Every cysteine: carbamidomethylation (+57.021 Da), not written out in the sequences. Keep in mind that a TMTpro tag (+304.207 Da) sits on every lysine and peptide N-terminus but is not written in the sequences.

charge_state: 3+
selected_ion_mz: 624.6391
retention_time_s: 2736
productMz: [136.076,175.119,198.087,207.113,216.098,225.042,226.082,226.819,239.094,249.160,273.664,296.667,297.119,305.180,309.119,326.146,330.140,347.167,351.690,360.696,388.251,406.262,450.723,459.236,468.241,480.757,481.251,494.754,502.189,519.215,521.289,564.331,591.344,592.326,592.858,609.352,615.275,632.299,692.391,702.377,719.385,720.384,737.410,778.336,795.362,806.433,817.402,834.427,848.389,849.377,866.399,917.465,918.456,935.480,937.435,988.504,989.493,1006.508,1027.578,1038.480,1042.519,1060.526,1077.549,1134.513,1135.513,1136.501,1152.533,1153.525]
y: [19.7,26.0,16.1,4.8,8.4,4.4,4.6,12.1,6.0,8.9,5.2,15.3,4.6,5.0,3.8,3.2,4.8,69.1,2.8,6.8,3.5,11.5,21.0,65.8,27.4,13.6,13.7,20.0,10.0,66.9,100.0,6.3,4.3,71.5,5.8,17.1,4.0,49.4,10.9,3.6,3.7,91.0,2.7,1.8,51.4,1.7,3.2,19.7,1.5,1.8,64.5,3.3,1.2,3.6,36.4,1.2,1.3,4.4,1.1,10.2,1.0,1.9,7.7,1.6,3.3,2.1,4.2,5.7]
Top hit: TDAQNTAAYIGN[Deamidated]GDR
ID confidence: 99%
Mods: deamidation on N12 | Theoretical neutral mass: 1870.8982 Da | Matched intensity: 73% | Backbone bonds with an ion: 12 of 14 | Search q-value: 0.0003 | Precursor neutral mass: 1870.895 Da
Peak annotations: 521.289 b2 | 720.384 b4 | 592.326 b3 | 347.167 y3 | 519.215 y5 | 866.399 y8 | 795.362 y7 | 632.299 y6 | 937.435 y9 | 175.119 y1 | 834.427 b5 | 136.076 Y immonium | 198.087 internal-NT-H2O | 406.262 b1 | 692.391 a4 | 1038.480 y10 | 502.189 y5-NH3 | 216.098 internal-NT | 1077.549 b8 | 564.331 a3 | 330.140 y3-NH3 | 1006.508 b7 | 1152.533 y11 | 615.275 y6-NH3 | 702.377 b4-H2O | 935.480 b6 | 917.465 b6-H2O | 817.402 b5-NH3 | 1060.526 b8-NH3 | 849.377 y8-NH3 | 778.336 y7-NH3 | 806.433 a5 | 1134.513 y11-H2O | 848.389 y8-H2O | 989.493 b7-NH3 | 918.456 b6-NH3 | 988.504 b7-H2O

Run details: Proteins were digested with trypsin. Note that the instrument was Orbitrap Fusion Lumos.